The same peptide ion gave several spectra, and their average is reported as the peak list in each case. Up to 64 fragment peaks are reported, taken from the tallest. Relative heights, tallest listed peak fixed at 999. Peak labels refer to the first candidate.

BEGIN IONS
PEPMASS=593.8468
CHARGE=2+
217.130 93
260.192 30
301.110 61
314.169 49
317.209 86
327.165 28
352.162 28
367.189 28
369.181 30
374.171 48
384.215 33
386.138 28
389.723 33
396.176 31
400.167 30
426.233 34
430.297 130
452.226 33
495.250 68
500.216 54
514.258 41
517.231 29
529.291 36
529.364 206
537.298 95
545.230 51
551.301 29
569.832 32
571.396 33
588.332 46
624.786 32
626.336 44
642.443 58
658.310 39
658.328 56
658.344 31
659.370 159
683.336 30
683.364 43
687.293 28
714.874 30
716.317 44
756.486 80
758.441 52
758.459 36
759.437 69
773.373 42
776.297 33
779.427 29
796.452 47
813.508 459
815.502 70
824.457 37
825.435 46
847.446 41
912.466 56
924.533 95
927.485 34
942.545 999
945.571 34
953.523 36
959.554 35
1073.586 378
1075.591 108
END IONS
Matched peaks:
y(2) +LK	260.192
y(3) +G	317.209
y(4) +I	430.297
y(5) +V	529.364
y(6) +I	642.443
y(7) +N	756.486
y(8) +G	813.508
y(9) +E	942.545
y(10) +M	1073.586
y(10)^2+	537.298
b(3) +IME	374.171
b(5) +GN	545.230
b(6) +I	658.310
b(9) +VIG	927.485
y(9)-18	924.533
a(2)	217.130
a(5)	517.231
int(EGN)	301.110
int(GNIV)	384.215
Best hit: IMEGNIVIGLK
ID confidence: 0.99
Molecular formula: C53H95N13O15S; Explained intensity: 61%; Backbone bonds with an ion: 9 of 10

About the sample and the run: Sampled organism(s): Zea mays. Fragment ions were generated by CID.